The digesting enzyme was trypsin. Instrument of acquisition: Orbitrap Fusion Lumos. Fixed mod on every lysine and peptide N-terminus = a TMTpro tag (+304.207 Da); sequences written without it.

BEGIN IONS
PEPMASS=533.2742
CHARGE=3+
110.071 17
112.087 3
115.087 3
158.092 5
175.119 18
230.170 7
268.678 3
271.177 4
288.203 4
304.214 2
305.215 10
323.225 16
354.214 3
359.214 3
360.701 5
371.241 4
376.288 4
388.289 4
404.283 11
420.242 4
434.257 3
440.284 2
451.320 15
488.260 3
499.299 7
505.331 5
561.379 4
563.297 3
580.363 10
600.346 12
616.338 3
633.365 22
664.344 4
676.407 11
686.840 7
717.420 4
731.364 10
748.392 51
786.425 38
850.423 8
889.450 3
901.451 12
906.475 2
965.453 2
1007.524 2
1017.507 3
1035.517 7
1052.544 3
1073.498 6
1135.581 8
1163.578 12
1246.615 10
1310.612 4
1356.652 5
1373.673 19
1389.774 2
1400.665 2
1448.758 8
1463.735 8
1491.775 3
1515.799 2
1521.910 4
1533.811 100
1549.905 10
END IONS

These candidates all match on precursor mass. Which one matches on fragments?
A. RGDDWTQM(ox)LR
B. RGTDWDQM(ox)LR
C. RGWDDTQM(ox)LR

Answer: A
Number of matched b and y ions: 11 for A, 6 for B and 7 for C.

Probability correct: 0.99
Ion assignments:
  112.087 imm(R-NH3)
  158.092 y1-NH3
  175.119 y1
  271.177 y2-NH3
  288.203 y2
  305.215 whole tag
  371.241 y3-CH4SO
  499.299 y4-CH4SO
  563.297 y4
  600.346 y5-CH4SO
  616.338 b3-NH3
  633.365 b3
  664.344 y5
  731.364 b4-NH3
  748.392 b4
  786.425 y6-CH4SO
  850.423 y6
  901.451 y7-CH4SO
  965.453 y7
  1007.524 a6
  1017.507 b6-H2O
  1035.517 b6
  1073.498 y9-CH4SO
  1135.581 a7
  1163.578 b7
  1246.615 b8-CH4SO
  1310.612 b8